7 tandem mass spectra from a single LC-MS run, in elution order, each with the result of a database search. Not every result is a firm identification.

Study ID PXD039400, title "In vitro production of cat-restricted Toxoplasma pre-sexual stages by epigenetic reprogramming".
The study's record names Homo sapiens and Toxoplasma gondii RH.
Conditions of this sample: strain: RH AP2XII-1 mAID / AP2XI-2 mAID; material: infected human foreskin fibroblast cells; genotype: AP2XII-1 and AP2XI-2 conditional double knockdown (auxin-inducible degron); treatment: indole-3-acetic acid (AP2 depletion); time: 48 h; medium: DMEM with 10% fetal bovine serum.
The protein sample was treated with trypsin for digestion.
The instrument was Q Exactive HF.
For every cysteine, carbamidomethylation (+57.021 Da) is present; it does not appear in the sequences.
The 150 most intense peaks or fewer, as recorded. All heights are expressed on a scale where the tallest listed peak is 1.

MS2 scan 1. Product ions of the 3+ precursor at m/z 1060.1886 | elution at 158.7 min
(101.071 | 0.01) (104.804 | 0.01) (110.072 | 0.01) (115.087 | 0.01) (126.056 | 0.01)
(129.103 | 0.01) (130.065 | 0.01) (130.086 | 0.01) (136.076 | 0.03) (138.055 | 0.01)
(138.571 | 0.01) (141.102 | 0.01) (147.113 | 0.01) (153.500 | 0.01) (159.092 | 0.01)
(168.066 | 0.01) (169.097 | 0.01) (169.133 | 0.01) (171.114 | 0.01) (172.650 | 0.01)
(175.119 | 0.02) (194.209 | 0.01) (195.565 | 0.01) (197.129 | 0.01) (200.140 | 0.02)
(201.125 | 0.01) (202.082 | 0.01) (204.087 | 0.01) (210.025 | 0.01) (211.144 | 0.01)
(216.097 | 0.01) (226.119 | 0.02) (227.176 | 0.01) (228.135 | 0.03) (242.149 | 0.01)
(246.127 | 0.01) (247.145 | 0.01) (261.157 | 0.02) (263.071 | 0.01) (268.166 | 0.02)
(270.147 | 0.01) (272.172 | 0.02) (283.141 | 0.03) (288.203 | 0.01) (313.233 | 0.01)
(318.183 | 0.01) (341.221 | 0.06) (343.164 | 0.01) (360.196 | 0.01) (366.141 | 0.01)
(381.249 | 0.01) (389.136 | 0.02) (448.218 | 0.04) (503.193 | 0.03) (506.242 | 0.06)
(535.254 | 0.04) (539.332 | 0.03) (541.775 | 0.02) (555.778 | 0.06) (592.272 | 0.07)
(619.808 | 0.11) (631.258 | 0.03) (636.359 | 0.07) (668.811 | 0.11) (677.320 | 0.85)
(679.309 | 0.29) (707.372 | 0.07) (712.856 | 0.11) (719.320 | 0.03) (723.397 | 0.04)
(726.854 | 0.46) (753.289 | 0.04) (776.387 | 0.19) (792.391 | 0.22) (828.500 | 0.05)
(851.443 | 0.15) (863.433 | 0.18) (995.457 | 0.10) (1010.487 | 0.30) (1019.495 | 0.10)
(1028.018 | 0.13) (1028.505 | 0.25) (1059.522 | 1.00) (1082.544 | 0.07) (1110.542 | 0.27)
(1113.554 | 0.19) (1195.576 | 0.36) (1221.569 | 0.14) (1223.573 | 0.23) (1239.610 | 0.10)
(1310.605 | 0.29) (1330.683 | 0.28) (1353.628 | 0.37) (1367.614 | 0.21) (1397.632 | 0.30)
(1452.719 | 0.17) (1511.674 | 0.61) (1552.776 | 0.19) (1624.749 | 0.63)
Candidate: RALTGHSQCVQDVVINSDGQFALSGSWDK selected as M+3
P(correct): 0.99
Modifications: only the fixed ones | Explained intensity: 67% | Backbone bonds with an ion: 23 of 28 | Precursor neutral mass: 3177.544 Da (M+3 peak)
Peak annotations:
147.113	y1
448.218	y3
535.254	y4
592.272	y5
679.309	y6
792.391	y7
863.433	y8
1010.487	y9
1195.576	y11
1310.605	y12
1397.632	y13
1511.674	y14
1624.749	y15
1367.614	y25++
636.359	b6
723.397	b7
851.443	b8
506.242	b9++
1110.542	b10
555.778	b10++
619.808	b11++
1353.628	b12
677.320	b12++
1452.719	b13
726.854	b13++
776.387	b14++
1019.495	b19++
129.103	y1-H2O
130.086	y1-NH3
216.097	y3-NH3++
1221.569	b11-NH3
668.811	b12-NH3++
313.233	a3
200.140	internal VQ-CO
201.125	internal LS
202.082	internal NS
228.135	internal VQ
343.164	internal VQD
503.193	internal CVQD
101.071	immonium Q
110.072	immonium H
159.092	immonium W

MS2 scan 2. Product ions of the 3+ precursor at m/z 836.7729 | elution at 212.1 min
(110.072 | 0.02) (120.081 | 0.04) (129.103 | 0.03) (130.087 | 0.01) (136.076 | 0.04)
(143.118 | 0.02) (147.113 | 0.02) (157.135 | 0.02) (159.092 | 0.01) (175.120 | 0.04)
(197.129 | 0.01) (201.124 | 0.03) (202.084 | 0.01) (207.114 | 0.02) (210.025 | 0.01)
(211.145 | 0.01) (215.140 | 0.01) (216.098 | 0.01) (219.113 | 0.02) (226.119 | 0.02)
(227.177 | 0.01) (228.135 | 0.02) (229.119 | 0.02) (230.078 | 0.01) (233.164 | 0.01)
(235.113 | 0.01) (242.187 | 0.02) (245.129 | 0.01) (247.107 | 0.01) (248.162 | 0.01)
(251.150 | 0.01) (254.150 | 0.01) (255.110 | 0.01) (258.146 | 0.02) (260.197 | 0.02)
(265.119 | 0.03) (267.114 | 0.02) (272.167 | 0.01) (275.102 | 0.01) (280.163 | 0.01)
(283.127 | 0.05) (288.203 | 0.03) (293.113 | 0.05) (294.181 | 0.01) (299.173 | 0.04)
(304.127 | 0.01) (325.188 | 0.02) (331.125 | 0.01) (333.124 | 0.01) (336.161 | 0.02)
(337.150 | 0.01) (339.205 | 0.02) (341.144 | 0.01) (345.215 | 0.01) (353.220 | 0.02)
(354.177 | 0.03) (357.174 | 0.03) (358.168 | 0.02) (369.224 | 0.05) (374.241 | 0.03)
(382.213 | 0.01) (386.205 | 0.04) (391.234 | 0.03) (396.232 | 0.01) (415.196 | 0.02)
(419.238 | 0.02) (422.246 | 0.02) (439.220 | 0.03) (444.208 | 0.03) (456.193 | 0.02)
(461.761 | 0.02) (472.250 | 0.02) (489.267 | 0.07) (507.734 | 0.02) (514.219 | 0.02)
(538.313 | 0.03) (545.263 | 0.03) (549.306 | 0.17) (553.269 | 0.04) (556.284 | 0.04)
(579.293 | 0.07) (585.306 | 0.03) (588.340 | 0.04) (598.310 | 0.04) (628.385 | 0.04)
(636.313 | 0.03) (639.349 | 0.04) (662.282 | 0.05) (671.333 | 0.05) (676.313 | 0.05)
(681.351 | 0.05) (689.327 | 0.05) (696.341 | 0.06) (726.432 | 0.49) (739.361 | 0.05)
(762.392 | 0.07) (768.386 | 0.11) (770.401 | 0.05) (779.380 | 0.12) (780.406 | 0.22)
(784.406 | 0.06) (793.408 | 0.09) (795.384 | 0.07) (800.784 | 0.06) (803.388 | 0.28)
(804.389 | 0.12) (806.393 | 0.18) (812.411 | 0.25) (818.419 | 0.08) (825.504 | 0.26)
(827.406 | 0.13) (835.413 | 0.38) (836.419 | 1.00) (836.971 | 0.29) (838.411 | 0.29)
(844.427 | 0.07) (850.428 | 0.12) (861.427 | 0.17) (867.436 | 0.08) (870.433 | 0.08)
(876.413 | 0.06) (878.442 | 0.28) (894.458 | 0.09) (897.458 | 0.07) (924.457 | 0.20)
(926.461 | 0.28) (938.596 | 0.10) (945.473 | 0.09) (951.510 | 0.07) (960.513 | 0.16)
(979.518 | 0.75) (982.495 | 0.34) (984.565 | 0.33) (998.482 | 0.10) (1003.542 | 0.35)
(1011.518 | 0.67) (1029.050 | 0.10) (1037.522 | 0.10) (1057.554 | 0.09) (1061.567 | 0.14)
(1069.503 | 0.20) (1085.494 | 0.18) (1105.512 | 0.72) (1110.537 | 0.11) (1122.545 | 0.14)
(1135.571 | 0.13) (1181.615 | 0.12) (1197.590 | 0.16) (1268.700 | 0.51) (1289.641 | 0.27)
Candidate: LANSVGLIDAGYRGEIM(+15.99)AAVDNIK selected as M+2
P(correct): 0.70
Precursor neutral mass: 2507.297 Da (M+2 peak)
Peak annotations:
147.113	y1
260.197	y2
374.241	y3
489.267	y4
588.340	y5
439.220	y8++
812.411	y15++
926.461	y17++
1011.518	y19++
299.173	b3
386.205	b4
924.457	b18++
129.103	y1-H2O
130.087	y1-NH3
242.187	y2-H2O
1268.700	y12-CH4SO
768.386	y14-NH3++
861.427	y16-NH3++
979.518	y19-CH4SO++
157.135	a2
136.076	immonium Y

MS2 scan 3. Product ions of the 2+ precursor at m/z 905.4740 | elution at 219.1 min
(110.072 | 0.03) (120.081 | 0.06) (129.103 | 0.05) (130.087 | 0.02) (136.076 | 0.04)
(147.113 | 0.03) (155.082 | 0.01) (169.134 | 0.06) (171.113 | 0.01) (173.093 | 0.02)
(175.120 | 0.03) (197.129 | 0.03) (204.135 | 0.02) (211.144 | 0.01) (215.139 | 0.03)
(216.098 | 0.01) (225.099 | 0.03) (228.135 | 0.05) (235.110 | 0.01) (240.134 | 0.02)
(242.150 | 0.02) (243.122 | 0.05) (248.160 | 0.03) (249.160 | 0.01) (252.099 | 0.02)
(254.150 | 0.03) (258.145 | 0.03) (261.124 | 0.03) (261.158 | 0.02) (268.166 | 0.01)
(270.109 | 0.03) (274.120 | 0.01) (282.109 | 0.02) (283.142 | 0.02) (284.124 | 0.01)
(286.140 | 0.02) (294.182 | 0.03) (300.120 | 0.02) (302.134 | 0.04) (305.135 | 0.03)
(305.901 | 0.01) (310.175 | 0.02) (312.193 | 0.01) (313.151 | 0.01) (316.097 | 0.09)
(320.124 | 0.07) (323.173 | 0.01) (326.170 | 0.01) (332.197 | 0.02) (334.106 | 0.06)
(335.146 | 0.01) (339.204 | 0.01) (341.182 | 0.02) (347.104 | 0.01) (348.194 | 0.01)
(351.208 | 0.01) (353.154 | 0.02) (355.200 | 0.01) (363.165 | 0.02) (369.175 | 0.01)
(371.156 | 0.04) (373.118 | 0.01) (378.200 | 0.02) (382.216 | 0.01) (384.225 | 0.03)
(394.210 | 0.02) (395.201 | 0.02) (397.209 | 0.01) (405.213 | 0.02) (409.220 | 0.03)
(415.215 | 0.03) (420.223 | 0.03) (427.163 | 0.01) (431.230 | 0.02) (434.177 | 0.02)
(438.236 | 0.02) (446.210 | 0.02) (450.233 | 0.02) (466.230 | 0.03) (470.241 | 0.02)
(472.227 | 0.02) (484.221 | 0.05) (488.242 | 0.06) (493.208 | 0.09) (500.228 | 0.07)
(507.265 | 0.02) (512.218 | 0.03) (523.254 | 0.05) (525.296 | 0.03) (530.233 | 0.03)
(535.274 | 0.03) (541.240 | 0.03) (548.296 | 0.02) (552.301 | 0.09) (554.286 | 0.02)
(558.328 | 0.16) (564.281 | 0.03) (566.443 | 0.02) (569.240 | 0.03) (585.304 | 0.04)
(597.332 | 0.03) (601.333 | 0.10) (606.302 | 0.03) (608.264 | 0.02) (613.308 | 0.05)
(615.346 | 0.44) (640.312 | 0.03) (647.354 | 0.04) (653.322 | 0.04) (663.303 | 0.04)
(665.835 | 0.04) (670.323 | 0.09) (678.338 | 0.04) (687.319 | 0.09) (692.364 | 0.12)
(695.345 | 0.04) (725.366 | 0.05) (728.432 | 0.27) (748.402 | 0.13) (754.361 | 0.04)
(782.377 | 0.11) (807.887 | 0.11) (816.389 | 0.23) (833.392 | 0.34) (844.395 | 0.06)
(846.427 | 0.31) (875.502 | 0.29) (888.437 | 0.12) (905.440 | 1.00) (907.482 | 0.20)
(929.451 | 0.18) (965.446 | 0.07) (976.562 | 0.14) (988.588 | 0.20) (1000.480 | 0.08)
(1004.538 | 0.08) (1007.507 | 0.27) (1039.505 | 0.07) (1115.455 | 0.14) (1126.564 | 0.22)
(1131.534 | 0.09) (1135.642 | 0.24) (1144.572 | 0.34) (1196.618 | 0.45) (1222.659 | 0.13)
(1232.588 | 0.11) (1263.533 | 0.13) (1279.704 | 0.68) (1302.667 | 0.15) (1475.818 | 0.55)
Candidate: EGM(+15.99)PVGSFLFLGPTGVGK selected as M+1
P(correct): 0.99
Modifications: oxidation on M3 | Explained intensity: 32% | Backbone bonds with an ion: 11 of 17 | Precursor neutral mass: 1808.933 Da (M+1 peak)
Peak annotations:
147.113	y1
204.135	y2
558.328	y6
615.346	y7
728.432	y8
875.502	y9
988.588	y10
1135.642	y11
1222.659	y12
1279.704	y13
1475.818	y15
334.106	b3
530.233	b5
129.103	y1-H2O
130.087	y1-NH3
597.332	y7-H2O
270.109	b3-CH4SO
316.097	b3-H2O
466.230	b5-CH4SO
512.218	b5-H2O
523.254	b6-CH4SO
569.240	b6-H2O
240.134	internal TGV-H2O
254.150	internal PVG
258.145	internal TGV
268.166	internal LGP
313.151	internal GPTG
341.182	internal PVGS
348.194	internal SFL
355.200	internal PTGV
405.213	internal GSFL
601.333	internal PVGSFL
120.081	immonium F

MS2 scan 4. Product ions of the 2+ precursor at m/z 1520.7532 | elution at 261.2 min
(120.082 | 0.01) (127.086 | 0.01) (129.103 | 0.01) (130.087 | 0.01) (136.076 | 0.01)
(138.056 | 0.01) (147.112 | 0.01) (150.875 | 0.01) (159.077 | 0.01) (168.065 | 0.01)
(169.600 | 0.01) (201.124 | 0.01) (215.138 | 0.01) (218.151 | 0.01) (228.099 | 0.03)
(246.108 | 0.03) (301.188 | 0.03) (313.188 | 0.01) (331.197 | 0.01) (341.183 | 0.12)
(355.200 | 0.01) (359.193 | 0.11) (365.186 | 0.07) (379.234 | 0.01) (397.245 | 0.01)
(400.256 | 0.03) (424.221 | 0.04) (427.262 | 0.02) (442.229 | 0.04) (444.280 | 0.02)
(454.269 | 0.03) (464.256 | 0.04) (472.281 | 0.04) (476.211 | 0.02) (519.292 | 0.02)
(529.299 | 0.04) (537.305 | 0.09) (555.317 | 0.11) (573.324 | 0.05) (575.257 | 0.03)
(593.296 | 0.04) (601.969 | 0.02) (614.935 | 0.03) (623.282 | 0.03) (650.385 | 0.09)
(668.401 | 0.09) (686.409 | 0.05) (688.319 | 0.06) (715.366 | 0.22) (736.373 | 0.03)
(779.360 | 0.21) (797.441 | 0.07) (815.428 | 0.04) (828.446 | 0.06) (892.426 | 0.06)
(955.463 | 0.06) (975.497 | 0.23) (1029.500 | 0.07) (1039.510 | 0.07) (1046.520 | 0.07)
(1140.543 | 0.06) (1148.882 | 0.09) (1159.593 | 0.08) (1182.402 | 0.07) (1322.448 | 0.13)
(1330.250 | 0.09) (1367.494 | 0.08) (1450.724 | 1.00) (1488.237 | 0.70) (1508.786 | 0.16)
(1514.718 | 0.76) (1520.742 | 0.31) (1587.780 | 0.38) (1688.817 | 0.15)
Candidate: SASLITLECALQTHPNYTFIGEEVM(+15.99)AK selected as M+1
P(correct): 0.98
Modifications: oxidation on M25 | Explained intensity: 69% | Backbone bonds with an ion: 16 of 26 | Precursor neutral mass: 3039.492 Da (M+1 peak)
Peak annotations:
147.112	y1
218.151	y2
365.186	y3
464.256	y4
593.296	y5
779.360	y7
1039.510	y9
1514.718	y13
159.077	b2
246.108	b3
359.193	b4
472.281	b5
573.324	b6
686.409	b7
1046.520	b10
1159.593	b11
129.103	y1-H2O
130.087	y1-NH3
201.124	y2-NH3
301.188	y3-CH4SO
400.256	y4-CH4SO
529.299	y5-CH4SO
715.366	y7-CH4SO
828.446	y8-CH4SO
1450.724	y13-CH4SO
1587.780	y14-CH4SO
228.099	b3-H2O
341.183	b4-H2O
454.269	b5-H2O
555.317	b6-H2O
668.401	b7-H2O
797.441	b8-H2O
331.197	a4
444.280	a5
1488.237	prec-CH4SO++
313.188	internal ALQ
476.211	internal PNYT
623.282	internal PNYTF
120.082	immonium F
136.076	immonium Y

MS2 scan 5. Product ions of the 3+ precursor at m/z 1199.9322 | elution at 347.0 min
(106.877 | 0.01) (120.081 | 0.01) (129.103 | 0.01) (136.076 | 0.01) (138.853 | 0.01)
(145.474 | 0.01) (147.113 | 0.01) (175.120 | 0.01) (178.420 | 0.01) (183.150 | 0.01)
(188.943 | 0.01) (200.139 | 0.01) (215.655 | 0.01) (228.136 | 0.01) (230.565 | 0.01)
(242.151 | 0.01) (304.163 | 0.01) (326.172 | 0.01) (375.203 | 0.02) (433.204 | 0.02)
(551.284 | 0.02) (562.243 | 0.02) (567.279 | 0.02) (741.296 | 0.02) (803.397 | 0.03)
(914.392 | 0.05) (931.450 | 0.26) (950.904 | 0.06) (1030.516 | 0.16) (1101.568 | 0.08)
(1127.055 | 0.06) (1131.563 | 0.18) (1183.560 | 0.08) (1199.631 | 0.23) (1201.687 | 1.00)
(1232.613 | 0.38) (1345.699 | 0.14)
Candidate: NLFSQIEELHSALAN(+0.98)AQEQQLTTVQQLEEER
P(correct): 0.40
Other candidates: NLFSQIEELHSALANAQEQQLTTVQQLEEER selected as M+1, probability 0.10; NLFSQIEELHSALANAQ(+0.98)EQQLTTVQQLEEER, probability 0.10; NLFSQ(+0.98)IEELHSALANAQEQQLTTVQQLEEER, probability 0.10
Precursor neutral mass: 3596.775 Da
Peak annotations (best match):
175.120	y1
304.163	y2
433.204	y3
562.243	y4
803.397	y6
931.450	y7
1030.516	y8
1131.563	y9
1232.613	y10
1345.699	y11
228.136	b2
375.203	b3
1127.055	b20++
200.139	a2
242.151	internal QI
120.081	immonium F

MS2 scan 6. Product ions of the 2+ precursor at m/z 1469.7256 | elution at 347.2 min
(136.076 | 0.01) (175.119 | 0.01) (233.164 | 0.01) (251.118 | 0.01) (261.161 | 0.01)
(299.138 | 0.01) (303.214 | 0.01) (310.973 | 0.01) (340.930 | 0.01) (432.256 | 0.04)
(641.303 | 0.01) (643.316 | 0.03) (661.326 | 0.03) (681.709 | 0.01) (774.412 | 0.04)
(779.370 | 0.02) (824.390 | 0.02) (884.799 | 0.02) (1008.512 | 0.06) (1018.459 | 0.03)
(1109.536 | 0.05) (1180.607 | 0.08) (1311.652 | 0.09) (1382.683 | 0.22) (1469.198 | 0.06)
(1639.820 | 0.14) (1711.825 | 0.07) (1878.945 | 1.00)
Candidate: FLGQGSAYYAPAASAVAMATSFLNDEKR selected as M+2
P(correct): 0.90
Modifications: none | Explained intensity: 88% | Backbone bonds with an ion: 14 of 27 | Precursor neutral mass: 2937.437 Da (M+2 peak)
Peak annotations:
175.119	y1
303.214	y2
432.256	y3
774.412	y6
1008.512	y8
1109.536	y9
1180.607	y10
1311.652	y11
1382.683	y12
1639.820	y15
1878.945	y18
261.161	b2
661.326	b7
824.390	b8
643.316	b7-H2O
233.164	a2
136.076	immonium Y

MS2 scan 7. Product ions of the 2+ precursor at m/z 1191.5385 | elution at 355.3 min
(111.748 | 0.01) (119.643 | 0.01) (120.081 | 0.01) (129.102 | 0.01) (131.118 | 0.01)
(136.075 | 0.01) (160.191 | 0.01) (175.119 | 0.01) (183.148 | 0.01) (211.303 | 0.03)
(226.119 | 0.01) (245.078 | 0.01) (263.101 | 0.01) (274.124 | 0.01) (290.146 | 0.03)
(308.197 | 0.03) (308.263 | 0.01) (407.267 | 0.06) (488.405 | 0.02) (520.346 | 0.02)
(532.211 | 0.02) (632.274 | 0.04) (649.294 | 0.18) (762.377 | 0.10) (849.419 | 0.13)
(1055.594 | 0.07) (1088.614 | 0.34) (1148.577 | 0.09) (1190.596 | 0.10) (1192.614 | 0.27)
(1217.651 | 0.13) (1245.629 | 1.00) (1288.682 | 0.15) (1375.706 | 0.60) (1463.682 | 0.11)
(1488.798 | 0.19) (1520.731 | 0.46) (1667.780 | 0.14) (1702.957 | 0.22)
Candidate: ASFDEYFGSMPWLSLPFDDR selected as M+2
P(correct): 0.90
Modifications: none | Explained intensity: 51% | Backbone bonds with an ion: 10 of 19 | Precursor neutral mass: 2381.062 Da (M+2 peak)
Peak annotations:
175.119	y1
290.146	y2
649.294	y5
762.377	y6
849.419	y7
1148.577	y9
1245.629	y10
1463.682	y12
1520.731	y13
1667.780	y14
632.274	y5-NH3
532.211	b5-H2O
245.078	internal DE
263.101	internal FD
120.081	immonium F
136.075	immonium Y